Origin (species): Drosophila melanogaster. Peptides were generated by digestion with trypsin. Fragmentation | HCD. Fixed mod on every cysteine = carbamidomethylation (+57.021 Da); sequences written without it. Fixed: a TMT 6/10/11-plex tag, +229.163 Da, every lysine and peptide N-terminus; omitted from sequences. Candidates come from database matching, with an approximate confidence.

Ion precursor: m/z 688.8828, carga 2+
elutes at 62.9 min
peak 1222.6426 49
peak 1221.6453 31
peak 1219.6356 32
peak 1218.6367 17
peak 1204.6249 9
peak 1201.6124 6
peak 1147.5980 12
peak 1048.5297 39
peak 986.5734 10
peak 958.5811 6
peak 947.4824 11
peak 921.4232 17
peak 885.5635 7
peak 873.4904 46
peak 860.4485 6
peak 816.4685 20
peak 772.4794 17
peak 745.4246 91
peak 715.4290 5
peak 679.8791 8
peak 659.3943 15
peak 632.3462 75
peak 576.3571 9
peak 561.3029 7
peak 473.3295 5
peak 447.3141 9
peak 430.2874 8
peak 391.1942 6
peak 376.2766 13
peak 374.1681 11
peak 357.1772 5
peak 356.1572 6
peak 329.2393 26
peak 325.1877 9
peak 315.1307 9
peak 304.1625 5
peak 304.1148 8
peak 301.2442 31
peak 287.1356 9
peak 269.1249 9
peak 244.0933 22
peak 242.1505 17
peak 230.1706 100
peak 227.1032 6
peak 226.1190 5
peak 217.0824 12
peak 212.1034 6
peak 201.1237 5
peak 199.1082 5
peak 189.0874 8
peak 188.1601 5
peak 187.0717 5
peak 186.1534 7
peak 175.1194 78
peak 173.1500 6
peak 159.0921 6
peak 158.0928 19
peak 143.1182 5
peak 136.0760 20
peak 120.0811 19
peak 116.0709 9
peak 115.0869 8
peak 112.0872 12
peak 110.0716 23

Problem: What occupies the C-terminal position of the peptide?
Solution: Arginine [R].

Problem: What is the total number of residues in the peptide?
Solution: Length: 11 residues.

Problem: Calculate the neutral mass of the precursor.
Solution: Using (m/z − 1.00728) × 2, the mass is 1375.751 Da.

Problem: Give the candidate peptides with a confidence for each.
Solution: VTSDLAGLSER - almost certain, 99%

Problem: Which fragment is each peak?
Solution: {"230.1706": "intact tag", "745.4246": "b5", "175.1194": "y1", "632.3462": "b4", "873.4904": "b7", "1048.5297": "y10", "301.2442": "a1", "329.2393": "b1", "816.4685": "b6", "158.0928": "y1-NH3", "242.1505": "internal LAG", "112.0872": "R-NH3 immonium", "217.0824": "internal SE", "947.4824": "y9", "374.1681": "y3-NH3", "986.5734": "b8", "287.1356": "y2-NH3", "679.8791": "precursor-H2O++", "430.2874": "b2", "189.0874": "internal TS", "304.1148": "internal TSD", "561.3029": "y5", "391.1942": "y3", "860.4485": "y8", "958.5811": "a8", "304.1625": "y2", "201.1237": "internal LS", "357.1772": "internal DLAG"}

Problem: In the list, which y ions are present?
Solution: y1, y2, y3, y5, y8, y9 and y10.

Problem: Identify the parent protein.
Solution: Something about silencing protein 10 (Sas10, Q9I7W5), residues 163 to 173.

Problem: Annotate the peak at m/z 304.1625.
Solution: Peak at m/z 304.1625, assigned y2: the last 2 residues (ER), charge 1+.

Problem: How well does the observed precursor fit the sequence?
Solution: From the calculated m/z, 688.8828, an error of 0.0 ppm follows.